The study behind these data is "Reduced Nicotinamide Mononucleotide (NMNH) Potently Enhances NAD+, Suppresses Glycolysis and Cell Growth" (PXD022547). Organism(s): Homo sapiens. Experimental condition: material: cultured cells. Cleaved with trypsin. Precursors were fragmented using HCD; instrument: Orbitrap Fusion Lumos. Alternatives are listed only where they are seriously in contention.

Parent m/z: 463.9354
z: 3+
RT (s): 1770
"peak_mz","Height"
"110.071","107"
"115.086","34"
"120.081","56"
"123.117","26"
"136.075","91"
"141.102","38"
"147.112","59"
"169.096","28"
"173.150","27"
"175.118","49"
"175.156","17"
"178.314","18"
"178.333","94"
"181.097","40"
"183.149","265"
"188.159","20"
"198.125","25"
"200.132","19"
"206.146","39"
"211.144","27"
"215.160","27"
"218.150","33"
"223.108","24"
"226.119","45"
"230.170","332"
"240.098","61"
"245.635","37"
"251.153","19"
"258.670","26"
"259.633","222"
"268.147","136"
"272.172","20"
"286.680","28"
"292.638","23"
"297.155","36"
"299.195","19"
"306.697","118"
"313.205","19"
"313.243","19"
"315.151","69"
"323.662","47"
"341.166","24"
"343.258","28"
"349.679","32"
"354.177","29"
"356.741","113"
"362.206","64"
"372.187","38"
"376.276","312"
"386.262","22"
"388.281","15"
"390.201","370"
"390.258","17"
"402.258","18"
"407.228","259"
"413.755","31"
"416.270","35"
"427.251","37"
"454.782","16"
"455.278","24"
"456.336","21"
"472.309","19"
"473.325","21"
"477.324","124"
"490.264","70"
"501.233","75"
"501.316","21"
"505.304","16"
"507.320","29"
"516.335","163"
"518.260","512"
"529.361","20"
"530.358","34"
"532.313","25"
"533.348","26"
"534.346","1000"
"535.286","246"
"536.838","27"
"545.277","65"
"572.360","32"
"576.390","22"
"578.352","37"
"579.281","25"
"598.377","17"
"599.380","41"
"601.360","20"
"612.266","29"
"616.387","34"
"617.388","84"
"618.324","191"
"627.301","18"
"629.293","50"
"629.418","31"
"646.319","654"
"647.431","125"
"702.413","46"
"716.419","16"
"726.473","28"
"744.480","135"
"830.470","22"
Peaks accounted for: y1 +K[TMT6plex] = 376.276 | y2 +T = 477.324 | y3 +G = 534.346 | y4 +I = 647.431 | y5 +P = 744.480 | b1 +[TMT6plex]-C[Carbamidomethyl] = 390.201 | b2 +Q = 518.260 | b3 +Q = 646.319 | y3-H2O = 516.335 | y3-H2O(2+) = 258.670 | y4-H2O = 629.418 | y5-H2O = 726.473 | b2-NH3 = 501.233 | b3-NH3 = 629.293 | a1 = 362.206 | a2 = 490.264 | a3 = 618.324 | int(PI-CO) = 183.149 | int(QP-CO) = 198.125 | int(PI) = 211.144 | int(QP) = 226.119 | int(QQP) = 354.177 | intact tag = 230.170
ID: [TMT6plex]-C[Carbamidomethyl]QQPIGTK[TMT6plex]
Estimated confidence: high
Close rivals: none found
Molecular formula: C54[13C]8H106N14[15N]2O17S
Calculated monoisotopic mass: 1388.7852 Da
Share of listed intensity explained: 57%
Cleavages seen: 7 of 7
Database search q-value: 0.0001
From protein: Four and a half LIM domains protein 2 (FHL2, Q14192)
Organism: Homo sapiens
Neutral mass: 1388.784 Da
Residues the ladder does not order: none